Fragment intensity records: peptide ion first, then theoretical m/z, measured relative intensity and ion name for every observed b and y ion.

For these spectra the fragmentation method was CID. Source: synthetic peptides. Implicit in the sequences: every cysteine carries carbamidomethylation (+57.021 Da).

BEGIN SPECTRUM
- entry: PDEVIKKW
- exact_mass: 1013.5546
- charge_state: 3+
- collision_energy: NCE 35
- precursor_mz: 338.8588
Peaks
205.0972 : 6 "y(1)"
213.0870 : 16 "b(2)"
231.1472 : 2 "y(3)(2+)"
287.6892 : 6 "y(4)(2+)"
333.1921 : 35 "y(2)"
342.1296 : 1 "b(3)"
401.7447 : 9 "y(6)(2+)"
405.7396 : 22 "b(7)(2+)"
441.1980 : 23 "b(4)"
459.2582 : 100 "y(7)(2+)"
461.2871 : 24 "y(3)"
554.2820 : 2 "b(5)"
574.3712 : 7 "y(4)"
673.4396 : 1 "y(5)"
682.3770 : 1 "b(6)"
END SPECTRUM

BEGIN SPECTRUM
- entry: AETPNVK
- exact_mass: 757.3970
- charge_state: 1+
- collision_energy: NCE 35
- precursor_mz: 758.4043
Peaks
246.1812 : 4 "y(2)"
302.1347 : 1 "b(3)"
360.2242 : 6 "y(3)"
457.2769 : 85 "y(4)"
513.2303 : 4 "b(5)"
558.3246 : 100 "y(5)"
612.2988 : 31 "b(6)"
END SPECTRUM

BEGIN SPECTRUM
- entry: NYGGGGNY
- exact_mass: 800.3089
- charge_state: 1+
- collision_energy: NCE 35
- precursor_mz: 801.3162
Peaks
278.1135 : 4 "b(2)"
296.1241 : 4 "y(2)"
335.1350 : 4 "b(3)"
353.1456 : 2 "y(3)"
392.1565 : 17 "b(4)"
410.1670 : 29 "y(4)"
449.1779 : 50 "b(5)"
467.1885 : 85 "y(5)"
506.1994 : 27 "b(6)"
524.2100 : 10 "y(6)"
620.2423 : 100 "b(7)"
687.2733 : 6 "y(7)"
END SPECTRUM

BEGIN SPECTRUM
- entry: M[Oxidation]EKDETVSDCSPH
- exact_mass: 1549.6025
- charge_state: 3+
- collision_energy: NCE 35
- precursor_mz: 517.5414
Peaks
156.0768 : 2 "y(1)"
203.0938 : 3 "b(3)(2+)"
250.5997 : 2 "y(4)(2+)"
253.1295 : 2 "y(2)"
308.1132 : 4 "y(5)(2+)"
340.1616 : 5 "y(3)"
351.6292 : 42 "y(6)(2+)"
375.6524 : 10 "b(6)(2+)"
401.1634 : 14 "y(7)(2+)"
425.1866 : 37 "b(7)(2+)"
451.6873 : 2 "y(8)(2+)"
468.7026 : 15 "b(8)(2+)"
500.1922 : 23 "y(4)"
526.2161 : 4 "b(9)(2+)"
606.2314 : 4 "b(10)(2+)"
615.2191 : 24 "y(5)"
637.7695 : 2 "y(11)(2+)"
649.2498 : 4 "b(5)"
698.2738 : 2 "b(12)(2+)"
702.2512 : 100 "y(6)"
750.2974 : 27 "b(6)"
801.3196 : 5 "y(7)"
849.3658 : 23 "b(7)"
936.3979 : 2 "b(8)"
END SPECTRUM

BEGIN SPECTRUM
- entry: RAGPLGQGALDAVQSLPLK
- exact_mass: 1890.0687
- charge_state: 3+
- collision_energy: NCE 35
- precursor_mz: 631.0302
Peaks
357.2496 : 42 "y(3)"
369.2063 : 1 "b(8)(2+)"
392.7500 : 1 "y(7)(2+)"
404.7249 : 4 "b(9)(2+)"
461.2669 : 9 "b(10)(2+)"
470.3337 : 25 "y(4)"
495.3038 : 1 "b(5)"
518.7803 : 6 "b(11)(2+)"
542.3240 : 2 "y(10)(2+)"
554.2989 : 16 "b(12)(2+)"
557.3657 : 13 "y(5)"
603.8331 : 31 "b(13)(2+)"
606.3533 : 2 "y(12)(2+)"
667.8624 : 14 "b(14)(2+)"
670.3826 : 2 "y(13)(2+)"
680.3839 : 2 "b(7)"
685.4243 : 16 "y(6)"
711.3784 : 52 "b(15)(2+)"
737.4053 : 2 "b(8)"
755.4354 : 1 "y(15)(2+)"
767.9205 : 100 "b(16)(2+)"
784.4927 : 7 "y(7)"
808.4424 : 3 "b(9)"
816.4468 : 3 "b(17)(2+)"
832.4725 : 2 "y(17)(2+)"
855.5298 : 3 "y(8)"
872.9888 : 16 "b(18)(2+)"
921.5265 : 1 "b(10)"
970.5568 : 5 "y(9)"
1083.6409 : 2 "y(10)"
END SPECTRUM

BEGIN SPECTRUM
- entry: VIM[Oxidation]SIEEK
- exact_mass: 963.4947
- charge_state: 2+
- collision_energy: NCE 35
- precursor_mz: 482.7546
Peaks
147.1128 : 2 "y(1)"
213.1598 : 27 "b(2)"
276.1554 : 9 "y(2)"
360.1952 : 14 "b(3)"
376.6784 : 7 "y(6)(2+)"
405.1980 : 7 "y(3)"
433.2204 : 16 "y(7)(2+)"
447.2272 : 4 "b(4)"
518.2820 : 3 "y(4)"
560.3112 : 2 "b(5)"
605.3141 : 33 "y(5)"
689.3538 : 7 "b(6)"
752.3495 : 100 "y(6)"
818.3964 : 2 "b(7)"
865.4335 : 3 "y(7)"
END SPECTRUM

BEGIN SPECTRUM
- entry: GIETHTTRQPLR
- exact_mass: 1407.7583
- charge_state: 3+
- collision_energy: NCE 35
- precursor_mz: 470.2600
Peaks
144.6051 : 2 "y(2)(2+)"
171.1128 : 10 "b(2)"
175.1190 : 1 "y(1)"
300.1554 : 2 "b(3)"
370.6823 : 3 "b(7)(2+)"
385.2558 : 7 "y(3)"
401.2031 : 6 "b(4)"
436.2591 : 13 "y(7)(2+)"
448.7329 : 5 "b(8)(2+)"
504.7885 : 23 "y(8)(2+)"
513.3143 : 6 "y(4)"
538.2620 : 2 "b(5)"
555.3123 : 56 "y(9)(2+)"
617.8306 : 3 "b(11)(2+)"
619.8336 : 100 "y(10)(2+)"
639.3097 : 2 "b(6)"
END SPECTRUM